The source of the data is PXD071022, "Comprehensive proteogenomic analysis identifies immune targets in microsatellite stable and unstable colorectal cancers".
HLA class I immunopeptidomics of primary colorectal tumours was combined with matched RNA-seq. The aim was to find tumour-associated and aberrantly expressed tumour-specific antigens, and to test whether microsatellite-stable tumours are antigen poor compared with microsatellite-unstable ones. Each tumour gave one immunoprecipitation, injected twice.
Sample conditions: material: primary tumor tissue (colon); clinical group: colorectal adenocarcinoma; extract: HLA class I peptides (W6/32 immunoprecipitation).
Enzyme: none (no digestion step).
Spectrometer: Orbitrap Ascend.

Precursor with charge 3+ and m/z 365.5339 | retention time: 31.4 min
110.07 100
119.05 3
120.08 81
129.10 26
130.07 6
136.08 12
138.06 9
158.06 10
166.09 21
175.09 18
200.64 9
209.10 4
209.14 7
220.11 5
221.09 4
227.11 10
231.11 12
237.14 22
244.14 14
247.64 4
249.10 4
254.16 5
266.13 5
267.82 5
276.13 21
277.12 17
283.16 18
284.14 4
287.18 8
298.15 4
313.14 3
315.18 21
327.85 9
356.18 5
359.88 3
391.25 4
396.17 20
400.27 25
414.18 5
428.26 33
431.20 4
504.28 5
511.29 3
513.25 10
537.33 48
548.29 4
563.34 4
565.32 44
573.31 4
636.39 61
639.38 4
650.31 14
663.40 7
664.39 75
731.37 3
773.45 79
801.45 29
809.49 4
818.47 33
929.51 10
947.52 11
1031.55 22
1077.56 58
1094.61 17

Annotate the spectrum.
110.07,imm H
120.08,imm F
166.09,y1
209.14,int. HV-CO
227.11,b2-NH3
237.14,int. HV
244.14,b2
266.13,int. HQ
276.13,y2-H2O
277.12,y2-NH3
283.16,b5++
287.18,a3
298.15,b3-NH3
315.18,b3
400.27,a4
414.18,y3-NH3
428.26,b4
431.20,y3
504.28,y8++
513.25,y4-NH3
537.33,a5
548.29,b5-NH3
565.32,b5
636.39,a6
650.31,y5-NH3
664.39,b6
773.45,a7
801.45,b7
929.51,b8

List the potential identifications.
SRAIHVHQF (confident, 99%)

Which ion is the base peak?
Peak at m/z 110.07, assigned imm H: the immonium ion of histidine.

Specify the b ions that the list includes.
b2, b3, b4, b5, b6, b7 and b8.

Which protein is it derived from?
Extracellular superoxide dismutase [Cu-Zn] (SOD3, P08294), residues 110 to 118.

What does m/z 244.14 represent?
At m/z 244.14 the ion is b2, which denotes the first 2 residues (SR), charge 1+.